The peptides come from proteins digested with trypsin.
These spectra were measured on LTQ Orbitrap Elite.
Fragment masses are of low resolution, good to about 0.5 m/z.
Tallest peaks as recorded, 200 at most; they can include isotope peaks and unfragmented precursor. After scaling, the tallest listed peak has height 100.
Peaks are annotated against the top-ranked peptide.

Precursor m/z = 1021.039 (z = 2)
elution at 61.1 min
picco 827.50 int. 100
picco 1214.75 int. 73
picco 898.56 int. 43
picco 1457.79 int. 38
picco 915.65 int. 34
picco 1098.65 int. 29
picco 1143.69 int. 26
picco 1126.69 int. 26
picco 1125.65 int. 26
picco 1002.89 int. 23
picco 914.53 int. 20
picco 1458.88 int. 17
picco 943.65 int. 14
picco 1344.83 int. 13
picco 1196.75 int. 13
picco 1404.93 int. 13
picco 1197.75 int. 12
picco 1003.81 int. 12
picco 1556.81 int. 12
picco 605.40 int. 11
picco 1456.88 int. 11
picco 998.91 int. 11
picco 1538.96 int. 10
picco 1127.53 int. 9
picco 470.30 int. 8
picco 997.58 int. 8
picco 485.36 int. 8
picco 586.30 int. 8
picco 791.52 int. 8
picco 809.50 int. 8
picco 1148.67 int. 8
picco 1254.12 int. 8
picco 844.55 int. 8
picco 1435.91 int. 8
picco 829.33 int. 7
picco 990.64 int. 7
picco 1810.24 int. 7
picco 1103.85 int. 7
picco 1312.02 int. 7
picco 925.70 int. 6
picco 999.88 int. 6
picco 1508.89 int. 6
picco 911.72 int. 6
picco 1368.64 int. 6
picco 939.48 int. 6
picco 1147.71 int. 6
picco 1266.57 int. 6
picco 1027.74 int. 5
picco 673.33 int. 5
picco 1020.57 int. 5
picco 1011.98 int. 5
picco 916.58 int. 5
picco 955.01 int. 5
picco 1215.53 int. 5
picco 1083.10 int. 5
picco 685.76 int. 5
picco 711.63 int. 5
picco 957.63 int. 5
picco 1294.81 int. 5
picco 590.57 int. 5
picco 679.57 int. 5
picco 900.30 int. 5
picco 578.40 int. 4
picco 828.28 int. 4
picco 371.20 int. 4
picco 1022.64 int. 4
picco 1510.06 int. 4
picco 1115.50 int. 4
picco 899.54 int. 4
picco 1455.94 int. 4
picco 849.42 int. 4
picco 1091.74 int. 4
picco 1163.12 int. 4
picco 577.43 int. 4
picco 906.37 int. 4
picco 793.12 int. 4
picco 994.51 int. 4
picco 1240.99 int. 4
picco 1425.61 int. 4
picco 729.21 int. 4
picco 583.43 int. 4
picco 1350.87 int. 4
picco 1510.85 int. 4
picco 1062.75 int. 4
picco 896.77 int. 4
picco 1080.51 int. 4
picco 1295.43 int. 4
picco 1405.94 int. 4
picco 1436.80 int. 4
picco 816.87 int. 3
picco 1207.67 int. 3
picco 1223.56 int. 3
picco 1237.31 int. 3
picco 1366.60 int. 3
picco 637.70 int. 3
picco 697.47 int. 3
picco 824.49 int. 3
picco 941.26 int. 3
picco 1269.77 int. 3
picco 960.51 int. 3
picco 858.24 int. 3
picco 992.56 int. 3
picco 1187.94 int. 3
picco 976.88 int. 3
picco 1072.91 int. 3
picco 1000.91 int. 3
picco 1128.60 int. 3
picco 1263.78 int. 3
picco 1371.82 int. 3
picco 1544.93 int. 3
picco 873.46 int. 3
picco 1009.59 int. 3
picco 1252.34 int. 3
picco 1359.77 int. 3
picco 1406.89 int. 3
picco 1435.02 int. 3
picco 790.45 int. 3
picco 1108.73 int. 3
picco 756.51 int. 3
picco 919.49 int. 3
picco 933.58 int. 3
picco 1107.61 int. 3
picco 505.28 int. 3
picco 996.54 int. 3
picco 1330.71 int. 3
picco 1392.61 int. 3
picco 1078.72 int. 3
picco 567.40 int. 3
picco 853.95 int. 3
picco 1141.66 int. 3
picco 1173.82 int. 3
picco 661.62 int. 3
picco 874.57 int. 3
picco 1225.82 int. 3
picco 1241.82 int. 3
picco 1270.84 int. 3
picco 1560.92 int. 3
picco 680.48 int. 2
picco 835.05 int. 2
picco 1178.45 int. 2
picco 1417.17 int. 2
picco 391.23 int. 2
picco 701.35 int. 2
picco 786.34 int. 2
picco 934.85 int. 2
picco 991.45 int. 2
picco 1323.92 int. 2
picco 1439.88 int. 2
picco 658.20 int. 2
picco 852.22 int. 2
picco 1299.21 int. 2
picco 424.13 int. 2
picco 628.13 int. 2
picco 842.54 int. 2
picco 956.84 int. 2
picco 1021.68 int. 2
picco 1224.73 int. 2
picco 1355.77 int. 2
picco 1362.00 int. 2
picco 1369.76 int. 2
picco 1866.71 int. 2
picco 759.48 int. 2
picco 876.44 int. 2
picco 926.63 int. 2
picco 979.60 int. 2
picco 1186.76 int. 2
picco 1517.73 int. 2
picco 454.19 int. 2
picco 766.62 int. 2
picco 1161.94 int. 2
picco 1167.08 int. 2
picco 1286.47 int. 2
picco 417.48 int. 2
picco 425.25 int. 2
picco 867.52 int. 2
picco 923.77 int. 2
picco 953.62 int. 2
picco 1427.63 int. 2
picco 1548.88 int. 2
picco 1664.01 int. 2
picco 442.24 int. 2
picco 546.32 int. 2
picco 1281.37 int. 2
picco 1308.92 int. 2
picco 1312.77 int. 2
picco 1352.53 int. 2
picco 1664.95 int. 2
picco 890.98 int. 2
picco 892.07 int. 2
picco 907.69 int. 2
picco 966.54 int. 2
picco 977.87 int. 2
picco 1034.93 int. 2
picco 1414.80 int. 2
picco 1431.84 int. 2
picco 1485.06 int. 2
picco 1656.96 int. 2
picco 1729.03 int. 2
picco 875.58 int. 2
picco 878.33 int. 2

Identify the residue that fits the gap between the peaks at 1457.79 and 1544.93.
Difference 87.14, in line with serine (S) (residue mass 87.03).

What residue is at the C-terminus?
R, arginine.

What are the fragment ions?
485.36 y5 | 827.50 y9 | 898.56 y10 +A | 1098.65 y12 +AE | 1344.83 y14 +FV | 1457.79 y15 +L | 1544.93 y16 +S | 1729.03 y18 +LA | 697.47 b7 | 844.55 b8 +F | 943.65 b9 +V | 1143.69 b11 +AE | 1214.75 b12 +A | 1556.81 b16 | 809.50 y9-18 | 1009.59 y11-18 | 1439.88 y15-18 | 567.40 b6-17 | 997.58 b10-17 | 1125.65 b11-18 | 1126.69 b11-17 | 1196.75 b12-18 | 1350.87 b14-18 | 1538.96 b16-18 | 915.65 y19^2 or a9 | 899.54 y10 iso1 | 1127.53 b11-17 iso1 | 1458.88 y15 iso1

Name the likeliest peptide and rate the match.
NPTLASLFVAEAPGSTPGVGR (confident)

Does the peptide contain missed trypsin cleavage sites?
No.

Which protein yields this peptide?
Uncharacterized protein (Tb07.22O10.540, Q57XM5), residues 230 to 250.

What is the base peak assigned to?
m/z 827.50 is identified as y9, representing the last 9 residues (PGSTPGVGR), charge 1+.